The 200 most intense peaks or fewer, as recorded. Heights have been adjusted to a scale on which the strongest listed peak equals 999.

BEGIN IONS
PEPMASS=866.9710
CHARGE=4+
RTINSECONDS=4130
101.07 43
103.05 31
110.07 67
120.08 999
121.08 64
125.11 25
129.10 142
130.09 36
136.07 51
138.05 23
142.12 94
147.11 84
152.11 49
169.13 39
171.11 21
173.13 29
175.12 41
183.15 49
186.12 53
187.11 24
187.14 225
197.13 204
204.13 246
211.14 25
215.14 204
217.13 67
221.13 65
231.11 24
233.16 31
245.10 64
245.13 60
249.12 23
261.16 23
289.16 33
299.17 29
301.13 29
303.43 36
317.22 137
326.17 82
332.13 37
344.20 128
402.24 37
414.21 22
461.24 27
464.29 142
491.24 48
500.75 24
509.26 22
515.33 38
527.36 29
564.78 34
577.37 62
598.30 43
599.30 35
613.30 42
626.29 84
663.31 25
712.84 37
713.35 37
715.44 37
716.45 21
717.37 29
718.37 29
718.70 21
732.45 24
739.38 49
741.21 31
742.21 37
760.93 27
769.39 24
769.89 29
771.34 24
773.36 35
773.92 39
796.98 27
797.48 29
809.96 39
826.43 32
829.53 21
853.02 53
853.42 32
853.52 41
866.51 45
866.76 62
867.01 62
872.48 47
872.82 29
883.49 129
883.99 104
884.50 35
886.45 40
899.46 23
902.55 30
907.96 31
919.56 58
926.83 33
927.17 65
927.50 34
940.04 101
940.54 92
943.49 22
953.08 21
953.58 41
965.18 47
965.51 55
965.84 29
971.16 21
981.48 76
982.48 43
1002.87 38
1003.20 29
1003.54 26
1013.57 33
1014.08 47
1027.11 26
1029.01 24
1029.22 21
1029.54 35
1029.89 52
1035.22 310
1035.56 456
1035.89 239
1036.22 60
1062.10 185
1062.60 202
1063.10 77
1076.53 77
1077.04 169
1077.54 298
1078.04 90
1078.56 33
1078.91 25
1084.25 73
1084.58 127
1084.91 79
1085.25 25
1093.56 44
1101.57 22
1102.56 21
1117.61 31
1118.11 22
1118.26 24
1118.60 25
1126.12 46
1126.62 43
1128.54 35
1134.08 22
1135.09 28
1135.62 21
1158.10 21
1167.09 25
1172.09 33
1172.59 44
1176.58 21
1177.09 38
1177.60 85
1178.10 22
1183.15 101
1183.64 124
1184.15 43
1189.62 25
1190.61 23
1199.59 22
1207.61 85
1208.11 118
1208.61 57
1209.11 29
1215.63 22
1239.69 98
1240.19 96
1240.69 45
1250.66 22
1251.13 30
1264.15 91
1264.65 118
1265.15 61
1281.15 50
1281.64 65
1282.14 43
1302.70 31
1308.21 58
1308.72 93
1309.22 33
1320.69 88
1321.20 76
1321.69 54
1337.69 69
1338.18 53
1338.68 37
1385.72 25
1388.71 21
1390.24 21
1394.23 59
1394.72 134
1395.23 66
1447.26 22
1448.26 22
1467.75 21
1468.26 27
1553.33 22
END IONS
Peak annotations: y1 +K 147.11 | y2 +G 204.13 | y3 +I 317.22 | y4 +F 464.29 | y5 +L 577.37 | y9 919.56 | y11 +TD 1135.62 | y12 +D 1250.66 | y15^2+ +VLR 809.96 | y16^2+ +F 883.49 | y17^2+ +I 940.04 | y18^2+ +F 1013.57 | y19^2+ +P 1062.10 | y20^2+ +Q 1126.12 | y21^2+ +N 1183.15 | y22^2+ +L 1239.69 | y23^2+ +H 1308.21 | y23^3+ 872.48 | y24^3+ +Y 926.83 | y25^2+ +D 1447.26 | y25^3+ 965.18 | y26^3+ +L 1002.87 | y27^3+ +P 1035.22 | y28^3+ +F 1084.25 | b2 +LT 215.14 | y1-18 129.10 | y1-17 130.09 | y2-18 186.12 | y2-17 187.11 | y11-18 1117.61 | b2-18 197.13 | b3-18 344.20 | a2 187.14 | int(IG) 171.11 | int(PL-28) 183.15 | int(PL) 211.14 | int(FP-28) 217.13 | int(TF-28) 221.13 | int(TF-18) 231.11 | int(FI-28) 233.16 | int(FP) 245.13 | int(TF) 249.12 | int(FI) 261.16 | int(YH) 301.13 | int(PLD) 326.17 | int(YHL) 414.21 | int(PLDYH) 626.29 | int(PLDYHL) 739.38 | imm Q 101.07 | imm H 110.07 | imm F 120.08 | imm Y 136.07 | imm F isotope 121.08 | y23^3+ isotope 872.82 | y16^2+ isotope 883.99 | y16^2+ 2nd isotope 884.50 | y24^3+ isotope 927.17 | y24^3+ 2nd isotope 927.50 | y17^2+ isotope 940.54 | y25^3+ isotope 965.51 | y25^3+ 2nd isotope 965.84 | y26^3+ isotope 1003.20 | y26^3+ 2nd isotope 1003.54 | y27^3+ isotope 1035.56 | y27^3+ 2nd isotope 1035.89 | y27^3+ 3rd isotope 1036.22 | y19^2+ isotope 1062.60 | y19^2+ 2nd isotope 1063.10 | y28^3+ isotope 1084.58 | y28^3+ 2nd isotope 1084.91 | y28^3+ 3rd isotope 1085.25 | y20^2+ isotope 1126.62 | y21^2+ isotope 1183.64 | y21^2+ 2nd isotope 1184.15 | y22^2+ isotope 1240.19 | y22^2+ 2nd isotope 1240.69 | y23^2+ isotope 1308.72 | y23^2+ 2nd isotope 1309.22
Interpretation: LTFPLDYHLNQPFIFVLRDTDTGALLFIGK
Confidence: confident, 99%
PTMs: none
Elemental formula: C166H250N38O43
Calculated mass: 3463.8544 Da
Precursor mass error: +0.1 ppm
Observed mass: 3463.855 Da
Order not fixed by the main ion series: L1-T2, V16-R18, T20-D21, T22-L25

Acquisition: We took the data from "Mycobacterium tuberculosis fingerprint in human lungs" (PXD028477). Species in the dataset: Homo sapiens and Mycobacterium tuberculosis H37Rv. Recorded for this sample: material: exhaled breath condensate; extract: total protein, trypsin digest. Enzyme: trypsin. The instrument used was Q Exactive HF-X.